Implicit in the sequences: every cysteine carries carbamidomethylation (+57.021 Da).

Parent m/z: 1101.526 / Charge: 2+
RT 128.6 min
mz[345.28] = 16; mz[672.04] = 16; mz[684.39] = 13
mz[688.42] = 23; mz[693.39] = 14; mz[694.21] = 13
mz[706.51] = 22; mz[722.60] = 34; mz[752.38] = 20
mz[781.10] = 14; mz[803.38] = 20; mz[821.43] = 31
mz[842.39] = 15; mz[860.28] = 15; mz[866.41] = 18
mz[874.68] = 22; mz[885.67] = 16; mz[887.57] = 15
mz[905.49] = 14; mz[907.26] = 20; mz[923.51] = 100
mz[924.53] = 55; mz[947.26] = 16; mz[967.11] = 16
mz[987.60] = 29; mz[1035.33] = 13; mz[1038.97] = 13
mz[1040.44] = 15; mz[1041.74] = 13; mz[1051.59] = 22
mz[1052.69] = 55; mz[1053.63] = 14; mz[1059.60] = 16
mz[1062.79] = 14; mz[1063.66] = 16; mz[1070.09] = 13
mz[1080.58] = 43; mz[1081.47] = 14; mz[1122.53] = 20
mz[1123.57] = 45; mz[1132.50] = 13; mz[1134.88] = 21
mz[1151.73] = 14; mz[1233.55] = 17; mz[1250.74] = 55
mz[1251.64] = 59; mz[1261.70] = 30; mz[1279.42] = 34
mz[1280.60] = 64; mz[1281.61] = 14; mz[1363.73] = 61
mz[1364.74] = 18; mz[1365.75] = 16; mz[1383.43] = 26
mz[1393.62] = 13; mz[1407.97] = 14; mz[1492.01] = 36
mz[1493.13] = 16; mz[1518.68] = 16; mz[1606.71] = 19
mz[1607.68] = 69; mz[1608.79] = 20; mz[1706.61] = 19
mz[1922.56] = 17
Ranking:
- MDSYVDQLQAQGGSMIM[+15.9949]LAK [about even]
- MDSYVDQLQAQGGSM[+15.9949]IMLAK [about even]
Protein match: Fumarate hydratase class I, aerobic (fumA, P0AC33); Position in protein: 444-463; Protein's organism: Escherichia coli; Precursor neutral mass: 2201.037 Da
Peak annotations (top candidate):
mz[345.28] = 16 "n/a"; mz[672.04] = 16 "n/a"; mz[684.39] = 13 "n/a"
mz[688.42] = 23 "n/a"; mz[693.39] = 14 "b6-H2O"; mz[694.21] = 13 "n/a"
mz[706.51] = 22 "n/a"; mz[722.60] = 34 "y6"; mz[752.38] = 20 "n/a"
mz[781.10] = 14 "n/a"; mz[803.38] = 20 "n/a"; mz[821.43] = 31 "b7-H2O"
mz[842.39] = 15 "n/a"; mz[860.28] = 15 "n/a"; mz[866.41] = 18 "y8"
mz[874.68] = 22 "n/a"; mz[885.67] = 16 "n/a"; mz[887.57] = 15 "n/a"
mz[905.49] = 14 "y9-H2O"; mz[907.26] = 20 "n/a"; mz[923.51] = 100 "y9"
mz[924.53] = 55 "y9 isotope"; mz[947.26] = 16 "n/a"; mz[967.11] = 16 "n/a"
mz[987.60] = 29 "n/a"; mz[1035.33] = 13 "n/a"; mz[1038.97] = 13 "n/a"
mz[1040.44] = 15 "n/a"; mz[1041.74] = 13 "n/a"; mz[1051.59] = 22 "y10"
mz[1052.69] = 55 "n/a"; mz[1053.63] = 14 "n/a"; mz[1059.60] = 16 "n/a"
mz[1062.79] = 14 "n/a"; mz[1063.66] = 16 "b9-NH3"; mz[1070.09] = 13 "n/a"
mz[1080.58] = 43 "b9"; mz[1081.47] = 14 "b9 isotope"; mz[1122.53] = 20 "y11"
mz[1123.57] = 45 "n/a"; mz[1132.50] = 13 "n/a"; mz[1134.88] = 21 "n/a"
mz[1151.73] = 14 "b10"; mz[1233.55] = 17 "n/a"; mz[1250.74] = 55 "y12"
mz[1251.64] = 59 "n/a"; mz[1261.70] = 30 "b11-H2O"; mz[1279.42] = 34 "b11"
mz[1280.60] = 64 "n/a"; mz[1281.61] = 14 "n/a"; mz[1363.73] = 61 "y13"
mz[1364.74] = 18 "y13 isotope"; mz[1365.75] = 16 "n/a"; mz[1383.43] = 26 "n/a"
mz[1393.62] = 13 "b13"; mz[1407.97] = 14 "n/a"; mz[1492.01] = 36 "y14"
mz[1493.13] = 16 "y14 isotope"; mz[1518.68] = 16 "n/a"; mz[1606.71] = 19 "y15"
mz[1607.68] = 69 "n/a"; mz[1608.79] = 20 "n/a"; mz[1706.61] = 19 "n/a"
mz[1922.56] = 17 "n/a"

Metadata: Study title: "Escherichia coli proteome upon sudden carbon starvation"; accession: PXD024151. Taxon: Escherichia coli. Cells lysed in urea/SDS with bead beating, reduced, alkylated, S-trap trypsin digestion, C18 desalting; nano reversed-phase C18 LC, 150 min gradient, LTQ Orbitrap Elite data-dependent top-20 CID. Recorded for this sample: material: cells. The proteins had been digested by trypsin. Instrument = LTQ Orbitrap Elite; fragmentation = CID. Fragment masses are of low resolution, good to about 0.5 m/z.